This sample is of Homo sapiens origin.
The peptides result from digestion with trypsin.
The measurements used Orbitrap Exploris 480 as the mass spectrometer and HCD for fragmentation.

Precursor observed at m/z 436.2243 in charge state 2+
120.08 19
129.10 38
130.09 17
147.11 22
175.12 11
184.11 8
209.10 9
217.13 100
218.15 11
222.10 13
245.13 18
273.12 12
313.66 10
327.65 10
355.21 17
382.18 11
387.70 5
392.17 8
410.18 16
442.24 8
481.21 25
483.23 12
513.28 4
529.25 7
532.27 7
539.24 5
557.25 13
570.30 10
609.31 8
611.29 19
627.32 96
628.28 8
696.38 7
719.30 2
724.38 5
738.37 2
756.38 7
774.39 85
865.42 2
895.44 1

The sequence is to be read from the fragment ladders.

Precursor (2+) at m/z 436.2243: neutral mass 870.434 Da.

From a start of water plus a proton (19.018), the y ions read from the C-terminal end:
y1 147.11: +128.09 = K
y2 218.15: +71.04 = A
y3 355.21: +137.06 = H
y4 442.24: +87.03 = S
y5 513.28: +71.04 = A
y6 570.30: +57.02 = G
y7 627.32: +57.02 = G
y8 774.39: +147.07 = F
What remains between the final y ion and the whole peptide (MH+)? 97.05 = P

Match: PFGGASHAK, calculated mass 870.435 Da.

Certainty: 0.99
Fragment annotation: a2 at 217.13 | y7 at 627.32 | y8 at 774.39 | y1-H2O at 129.10 | y1 at 147.11 | imm(F) at 120.08 | b2 at 245.13 | y1-NH3 at 130.09 | y3 at 355.21 | int GGAS at 273.12 | y2 at 218.15 | y6 at 570.30 | b7 2+ at 327.65 | int HA at 209.10 | y4 at 442.24 | y7-H2O at 609.31 | y8-H2O at 756.38 | y8 2+ at 387.70 | y5 at 513.28